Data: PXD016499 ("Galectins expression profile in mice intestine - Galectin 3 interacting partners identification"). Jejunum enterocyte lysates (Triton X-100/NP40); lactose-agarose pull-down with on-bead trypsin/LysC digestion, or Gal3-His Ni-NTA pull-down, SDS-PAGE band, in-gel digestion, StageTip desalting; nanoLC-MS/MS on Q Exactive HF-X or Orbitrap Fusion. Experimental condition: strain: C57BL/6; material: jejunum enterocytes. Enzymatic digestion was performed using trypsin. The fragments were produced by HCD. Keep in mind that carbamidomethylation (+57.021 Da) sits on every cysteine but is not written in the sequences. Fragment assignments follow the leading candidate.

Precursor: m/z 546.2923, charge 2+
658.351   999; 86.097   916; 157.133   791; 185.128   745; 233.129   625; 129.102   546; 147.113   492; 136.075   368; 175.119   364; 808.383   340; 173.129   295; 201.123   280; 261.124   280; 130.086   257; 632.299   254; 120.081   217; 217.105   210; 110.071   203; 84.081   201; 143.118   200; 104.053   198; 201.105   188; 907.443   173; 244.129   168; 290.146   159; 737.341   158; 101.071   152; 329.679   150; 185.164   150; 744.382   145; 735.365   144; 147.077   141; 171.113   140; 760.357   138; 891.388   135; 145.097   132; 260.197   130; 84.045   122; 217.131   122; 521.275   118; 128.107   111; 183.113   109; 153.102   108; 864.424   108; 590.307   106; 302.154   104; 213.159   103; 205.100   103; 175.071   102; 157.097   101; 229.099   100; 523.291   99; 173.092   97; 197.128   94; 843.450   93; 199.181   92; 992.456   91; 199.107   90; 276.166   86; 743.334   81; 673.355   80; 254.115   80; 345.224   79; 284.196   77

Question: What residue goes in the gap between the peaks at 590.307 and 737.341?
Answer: The gap comes to 147.034. The residue that fits is methionine (M) with oxidation, residue mass 147.035.

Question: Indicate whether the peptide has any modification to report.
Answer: Yes. Modification(s): oxidation on M5.

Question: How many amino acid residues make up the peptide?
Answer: 10 amino acid residues.

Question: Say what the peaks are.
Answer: 84.05 -> imm E-H2O; 84.08 -> imm K-NH3; 86.10 -> imm L/I; 104.05 -> imm M; 129.10 -> y1-H2O; 130.09 -> y1-NH3; 147.11 -> y1; 157.13 -> a2; 185.13 -> b2; 260.20 -> y2; 284.20 -> b3; 590.31 -> y5; 737.34 -> y6; 744.38 -> y7-CH4SO; 808.38 -> y7; 843.45 -> y8-CH4SO; 907.44 -> y8

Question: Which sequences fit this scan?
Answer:
1) ALVAM(ox)NESLK [99%]

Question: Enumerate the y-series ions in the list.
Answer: y1, y2, y5, y6, y7 and y8.

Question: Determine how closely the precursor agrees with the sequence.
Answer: Theory gives m/z 546.2919; the error is then +0.7 ppm.

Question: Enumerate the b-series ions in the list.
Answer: b2 and b3.

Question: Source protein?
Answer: Coiled-coil domain-containing protein 93 (Ccdc93, Q7TQK5), residues 388 to 397.